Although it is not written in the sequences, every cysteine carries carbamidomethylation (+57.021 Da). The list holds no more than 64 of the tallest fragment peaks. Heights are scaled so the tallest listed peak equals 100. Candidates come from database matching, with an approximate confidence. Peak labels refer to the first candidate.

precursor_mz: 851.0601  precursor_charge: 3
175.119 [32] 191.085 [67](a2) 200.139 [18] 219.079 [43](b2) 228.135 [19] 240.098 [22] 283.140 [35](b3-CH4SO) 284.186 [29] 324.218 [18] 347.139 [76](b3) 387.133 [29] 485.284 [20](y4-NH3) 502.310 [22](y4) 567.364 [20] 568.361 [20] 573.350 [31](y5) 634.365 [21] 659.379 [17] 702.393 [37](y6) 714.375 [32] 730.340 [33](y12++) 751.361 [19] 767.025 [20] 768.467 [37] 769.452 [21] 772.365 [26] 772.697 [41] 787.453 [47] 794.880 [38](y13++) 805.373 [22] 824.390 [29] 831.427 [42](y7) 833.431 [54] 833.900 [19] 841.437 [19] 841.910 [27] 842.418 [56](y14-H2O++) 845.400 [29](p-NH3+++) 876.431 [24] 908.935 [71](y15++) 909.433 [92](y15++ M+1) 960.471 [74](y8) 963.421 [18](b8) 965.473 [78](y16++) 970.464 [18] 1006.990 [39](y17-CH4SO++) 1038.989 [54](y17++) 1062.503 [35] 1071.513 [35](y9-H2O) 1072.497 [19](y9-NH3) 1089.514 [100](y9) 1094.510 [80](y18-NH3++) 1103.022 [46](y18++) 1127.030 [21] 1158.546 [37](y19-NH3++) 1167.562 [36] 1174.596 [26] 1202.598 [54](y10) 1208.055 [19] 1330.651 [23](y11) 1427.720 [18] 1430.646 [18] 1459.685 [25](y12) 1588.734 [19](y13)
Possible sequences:
#1 M[Oxidation]AQQM[Oxidation]LDLEEQLEEEEAARQK [0.99]
Mods: oxidation on M1 and oxidation on M5; Elemental formula: C103H171N29O42S2; Calculated monoisotopic mass: 2550.1578 Da; Error: +0.3 ppm; Share of listed intensity explained: 62%; Backbone bonds with an ion: 15 of 20; Taxon: Mus musculus; Residues the ladder does not order: M1-A2, D7-L8, A18-K21

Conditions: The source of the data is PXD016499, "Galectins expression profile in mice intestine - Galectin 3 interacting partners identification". The sample under study is from Mus musculus. Experimental condition: strain: C57BL/6; material: jejunum enterocytes. Cleaved with trypsin. Precursors were fragmented using HCD.